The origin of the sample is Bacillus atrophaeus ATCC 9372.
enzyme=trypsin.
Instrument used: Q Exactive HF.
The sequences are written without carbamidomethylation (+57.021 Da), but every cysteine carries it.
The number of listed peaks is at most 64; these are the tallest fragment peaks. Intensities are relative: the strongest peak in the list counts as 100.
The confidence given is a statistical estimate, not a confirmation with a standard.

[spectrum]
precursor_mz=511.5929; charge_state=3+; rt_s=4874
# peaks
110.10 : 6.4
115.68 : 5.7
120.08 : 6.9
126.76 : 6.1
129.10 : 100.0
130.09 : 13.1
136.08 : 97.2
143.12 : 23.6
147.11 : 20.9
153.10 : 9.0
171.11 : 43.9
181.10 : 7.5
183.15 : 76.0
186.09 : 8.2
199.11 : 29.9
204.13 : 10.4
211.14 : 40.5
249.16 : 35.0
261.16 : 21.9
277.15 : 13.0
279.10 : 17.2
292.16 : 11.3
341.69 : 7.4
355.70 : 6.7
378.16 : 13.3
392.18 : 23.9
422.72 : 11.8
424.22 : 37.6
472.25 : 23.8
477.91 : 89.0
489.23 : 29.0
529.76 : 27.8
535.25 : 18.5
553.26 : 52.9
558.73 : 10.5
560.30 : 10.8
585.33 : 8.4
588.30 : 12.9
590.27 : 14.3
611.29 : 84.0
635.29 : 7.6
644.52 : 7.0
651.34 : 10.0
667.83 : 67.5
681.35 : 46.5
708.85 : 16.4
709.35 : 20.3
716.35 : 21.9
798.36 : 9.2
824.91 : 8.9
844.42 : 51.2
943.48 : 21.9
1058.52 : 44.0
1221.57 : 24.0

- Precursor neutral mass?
  From (m/z − 1.00728) × 3 we get 1531.757 Da.

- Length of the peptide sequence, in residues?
  It contains 13 residues.

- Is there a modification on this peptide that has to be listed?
  No, nothing to report.

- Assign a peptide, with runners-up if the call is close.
  TPLYDVYKEYGGK (prob. 99%)

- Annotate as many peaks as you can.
  m/z 147.11: y1
m/z 204.13: y2
m/z 261.16: y3
m/z 424.22: y4
m/z 553.26: y5
m/z 681.35: y6
m/z 844.42: y7
m/z 422.72: y7(2+)
m/z 943.48: y8
m/z 472.25: y8(2+)
m/z 1058.52: y9
m/z 529.76: y9(2+)
m/z 1221.57: y10
m/z 611.29: y10(2+)
m/z 667.83: y11(2+)
m/z 477.91: y12(3+)
m/z 199.11: b2
m/z 590.27: b5
m/z 129.10: y1-18
m/z 130.09: y1-17
m/z 535.25: y5-18
m/z 181.10: b2-18
m/z 171.11: a2
m/z 183.15: int PL-28
m/z 211.14: int PL
m/z 249.16: int LY-28
m/z 277.15: int LY
m/z 279.10: int YD
m/z 292.16: int YK
m/z 378.16: int YDV
m/z 392.18: int LYD
m/z 489.23: int PLYD
m/z 588.30: int PLYDV
m/z 136.08: immonium Y